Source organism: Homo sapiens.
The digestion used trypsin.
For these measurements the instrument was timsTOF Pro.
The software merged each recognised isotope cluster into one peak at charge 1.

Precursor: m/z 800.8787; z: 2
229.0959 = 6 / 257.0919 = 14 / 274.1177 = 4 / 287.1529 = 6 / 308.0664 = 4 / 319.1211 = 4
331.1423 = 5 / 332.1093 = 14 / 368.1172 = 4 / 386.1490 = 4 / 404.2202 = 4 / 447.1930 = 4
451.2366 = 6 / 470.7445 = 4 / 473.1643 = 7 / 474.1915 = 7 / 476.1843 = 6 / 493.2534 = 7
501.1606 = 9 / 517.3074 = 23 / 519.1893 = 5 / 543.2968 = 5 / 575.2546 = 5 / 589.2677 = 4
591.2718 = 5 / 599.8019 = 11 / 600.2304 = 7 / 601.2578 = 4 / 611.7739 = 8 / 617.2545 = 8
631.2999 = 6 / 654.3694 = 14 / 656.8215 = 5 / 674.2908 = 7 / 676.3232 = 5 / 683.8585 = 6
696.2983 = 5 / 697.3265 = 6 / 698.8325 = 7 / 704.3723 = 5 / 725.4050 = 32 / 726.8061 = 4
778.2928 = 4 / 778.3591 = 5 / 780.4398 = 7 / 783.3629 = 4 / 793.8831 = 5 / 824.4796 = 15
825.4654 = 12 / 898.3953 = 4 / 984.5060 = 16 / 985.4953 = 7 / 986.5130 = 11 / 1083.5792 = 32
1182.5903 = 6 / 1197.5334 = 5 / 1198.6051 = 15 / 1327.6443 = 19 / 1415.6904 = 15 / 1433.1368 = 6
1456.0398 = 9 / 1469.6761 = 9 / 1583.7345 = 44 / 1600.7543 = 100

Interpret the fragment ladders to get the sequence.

The precursor is at m/z 800.8787, its charge is 2+, and its neutral mass is 1599.743 Da.

Reading from the C-terminal end, the y series starts at water plus a proton (19.018):
y? 404.2202: +385.2024 = an unresolved gap
y? 517.3074: +113.0872 = L/I
y? 654.3694: +137.0620 = H
y? 725.4050: +71.0356 = A
y? 824.4796: +99.0746 = V
y? 984.5060: +160.0264 = C(+57.02)
y? 1083.5792: +99.0732 = V
y? 1198.6051: +115.0259 = D
y? 1327.6443: +129.0392 = E
End of the y ladder to MH+: 273.11 = a gap (could be C(+57.02) + L/I, or S + W, in either order)

b ladder, read from the N-terminal end, beginning with a proton (1.007):
b2 274.1177: +273.1104 = a gap (could be C(+57.02) + L/I, or S + W, in either order)
b? 617.2545: +343.1368 = an unresolved gap
b? 1197.5334: +580.2789 = an unresolved gap
What is left from the last b ion to MH+ less water: 385.21 = an unresolved gap

Together the steps give {273.1104}EDVC[Carbamidomethyl]VAHL{385.2024}, with each open stretch written as its mass. Any L could be I.

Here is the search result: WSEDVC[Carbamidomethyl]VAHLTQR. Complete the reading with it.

273.1104 = WS (calculated 273.111)
385.2024 = TQR (calculated 385.207)
The whole peptide comes to 1599.746 Da, against 1599.743 measured.

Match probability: 99%
Assigned peaks:
- b2, 274.12
- int(C[Carbamidomethyl]VA), 331.14
- int(SED), 332.11
- y3, 404.22
- y4, 517.31
- y10++, 599.80
- b5, 617.25
- y5, 654.37
- y12-H2O++, 698.83
- y6, 725.41
- y7, 824.48
- y8, 984.51
- y9, 1083.58
- b10, 1197.53
- y10, 1198.61
- y11, 1327.64
- precursor, 1600.75